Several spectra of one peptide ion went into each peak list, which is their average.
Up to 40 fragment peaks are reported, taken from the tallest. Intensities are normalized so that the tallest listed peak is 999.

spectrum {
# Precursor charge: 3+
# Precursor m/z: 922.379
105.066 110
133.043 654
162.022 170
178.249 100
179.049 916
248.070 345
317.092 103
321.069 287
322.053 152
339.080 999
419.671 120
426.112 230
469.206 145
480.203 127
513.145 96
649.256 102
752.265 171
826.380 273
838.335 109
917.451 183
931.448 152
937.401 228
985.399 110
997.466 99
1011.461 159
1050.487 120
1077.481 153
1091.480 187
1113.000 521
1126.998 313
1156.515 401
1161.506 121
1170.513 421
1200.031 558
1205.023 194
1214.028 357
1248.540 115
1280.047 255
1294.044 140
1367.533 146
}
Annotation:
y1	179.049
y2	339.080
y3	426.112
y4	513.145
y11	1367.533
b3	480.203
b6	838.335
b6^2	419.671
b7	937.401
b7^2	469.206
b8	1050.487
b13^2	826.380
b15^2	931.448
b16^2	1011.461
b17^2	1091.480
b18^2	1126.998
b19^2	1170.513
b20^2	1214.028
b21^2	1294.044
y2-18	321.069
b19-18^2	1161.506
b20-18^2	1205.023
a1	133.043
internal SC(+57.02)	248.070
Top hit: C(+57.02)YRPTC(+57.02)VISTC(+57.02)PRPLC(+57.02)C(+57.02)ASSC(+57.02)C(+57.02)
Estimated confidence: almost certain, 99%
Not ruled out: none
PTMs: carbamidomethylation on C1, carbamidomethylation on C6, carbamidomethylation on C11, carbamidomethylation on C16, carbamidomethylation on C17, carbamidomethylation on C21 and carbamidomethylation on C22; Chemical formula: C108H177N35O36S7; Calculated monoisotopic mass: 2764.1140 Da; Explained intensity: 67%; Bond coverage: 13 of 21

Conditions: The sample analysed here came from Homo sapiens. The technique used to fragment the peptides was HCD.